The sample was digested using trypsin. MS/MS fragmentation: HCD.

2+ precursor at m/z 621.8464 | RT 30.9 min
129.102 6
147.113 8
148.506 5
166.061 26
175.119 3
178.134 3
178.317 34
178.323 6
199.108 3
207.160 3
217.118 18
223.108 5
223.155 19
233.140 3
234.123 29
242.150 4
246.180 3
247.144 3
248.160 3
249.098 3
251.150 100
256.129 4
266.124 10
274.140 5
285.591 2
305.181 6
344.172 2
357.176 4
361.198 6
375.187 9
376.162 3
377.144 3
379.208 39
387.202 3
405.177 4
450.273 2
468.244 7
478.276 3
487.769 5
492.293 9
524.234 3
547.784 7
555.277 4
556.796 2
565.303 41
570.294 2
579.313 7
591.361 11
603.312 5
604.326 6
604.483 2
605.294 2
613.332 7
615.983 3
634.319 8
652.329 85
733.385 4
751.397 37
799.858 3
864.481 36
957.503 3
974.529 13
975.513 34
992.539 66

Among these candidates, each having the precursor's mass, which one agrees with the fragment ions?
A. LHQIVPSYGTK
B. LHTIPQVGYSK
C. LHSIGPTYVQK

A fits best.

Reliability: 99%
Peak assignments: 129.102 [y1-H2O], 147.113 [y1], 223.155 [a2], 233.140 [b2-H2O], 242.150 [QI internal], 248.160 [y2], 251.150 [b2], 266.124 [HQ internal], 305.181 [y3], 361.198 [b3-H2O], 379.208 [b3], 405.177 [PSYG internal], 468.244 [y4], 478.276 [HQIV internal], 487.769 [y9-H2O^2], 492.293 [b4], 555.277 [y5], 565.303 [y10^2], 591.361 [b5], 613.332 [parent-NH3^2], 634.319 [y6-H2O], 652.329 [y6], 733.385 [y7-H2O], 751.397 [y7], 864.481 [y8], 974.529 [y9-H2O], 975.513 [y9-NH3], 992.539 [y9]